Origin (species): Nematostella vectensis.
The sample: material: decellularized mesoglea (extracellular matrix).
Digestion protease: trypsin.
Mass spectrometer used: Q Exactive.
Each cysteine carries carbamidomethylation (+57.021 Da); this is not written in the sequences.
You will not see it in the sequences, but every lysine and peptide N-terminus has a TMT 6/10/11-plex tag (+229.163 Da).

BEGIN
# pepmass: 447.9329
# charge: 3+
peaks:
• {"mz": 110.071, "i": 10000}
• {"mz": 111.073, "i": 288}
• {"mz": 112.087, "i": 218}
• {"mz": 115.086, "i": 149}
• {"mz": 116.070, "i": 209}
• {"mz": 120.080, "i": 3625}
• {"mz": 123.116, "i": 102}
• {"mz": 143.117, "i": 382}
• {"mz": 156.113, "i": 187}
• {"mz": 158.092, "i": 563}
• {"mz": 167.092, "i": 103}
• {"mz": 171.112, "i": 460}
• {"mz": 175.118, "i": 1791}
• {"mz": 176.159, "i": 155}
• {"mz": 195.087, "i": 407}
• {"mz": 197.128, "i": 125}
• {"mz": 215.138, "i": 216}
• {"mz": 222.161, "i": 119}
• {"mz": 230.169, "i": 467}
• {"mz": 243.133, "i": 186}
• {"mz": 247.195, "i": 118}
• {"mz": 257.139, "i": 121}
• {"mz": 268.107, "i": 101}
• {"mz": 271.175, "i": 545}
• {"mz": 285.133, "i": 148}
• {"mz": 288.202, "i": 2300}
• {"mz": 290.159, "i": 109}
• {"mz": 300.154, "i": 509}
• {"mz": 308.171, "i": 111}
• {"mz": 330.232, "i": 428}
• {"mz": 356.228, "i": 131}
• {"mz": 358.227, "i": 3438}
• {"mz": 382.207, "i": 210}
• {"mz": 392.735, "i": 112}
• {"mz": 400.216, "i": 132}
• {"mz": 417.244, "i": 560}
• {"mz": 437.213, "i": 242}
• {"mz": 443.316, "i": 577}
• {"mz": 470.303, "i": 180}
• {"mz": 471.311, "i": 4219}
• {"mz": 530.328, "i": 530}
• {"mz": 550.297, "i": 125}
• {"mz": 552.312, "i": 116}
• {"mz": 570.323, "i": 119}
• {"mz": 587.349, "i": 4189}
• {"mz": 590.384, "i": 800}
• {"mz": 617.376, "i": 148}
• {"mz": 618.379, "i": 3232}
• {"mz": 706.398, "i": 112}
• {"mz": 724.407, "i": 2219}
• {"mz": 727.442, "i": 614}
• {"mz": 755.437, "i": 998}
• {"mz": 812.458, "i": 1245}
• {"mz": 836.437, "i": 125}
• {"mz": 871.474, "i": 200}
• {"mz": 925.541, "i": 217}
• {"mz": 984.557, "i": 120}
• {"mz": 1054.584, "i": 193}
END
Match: QLFHGIEIR
Match probability: 0.99
Mods: only the fixed ones
Formula: C59[13C]4H101N16[15N]O15
Calculated mass: 1340.7768 Da
Matched intensity: 95%
Cleavages seen: 8 of 8
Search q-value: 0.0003
Precursor neutral mass: 1340.777 Da
Residues the ladder does not order: none
Peak annotations:
175.118,y1
288.202,y2
417.244,y3
530.328,y4
587.349,y5
724.407,y6
871.474,y7
984.557,y8
358.227,b1
471.311,b2
618.379,b3
755.437,b4
812.458,b5
925.541,b6
1054.584,b7
158.092,y1-NH3
271.175,y2-NH3
400.216,y3-NH3
570.323,y5-NH3
706.398,y6-H2O
330.232,a1
443.316,a2
590.384,a3
727.442,a4
143.117,internal-GI-CO
167.092,internal-HG-CO
171.112,internal-GI
195.087,internal-HG
215.138,internal-IE-CO
243.133,internal-IE
257.139,internal-FH-CO
285.133,internal-FH
300.154,internal-GIE
308.171,internal-HGI
437.213,internal-HGIE
110.071,H immonium
112.087,R-NH3 immonium
120.080,F immonium
230.169,intact tag
111.073,H immonium iso1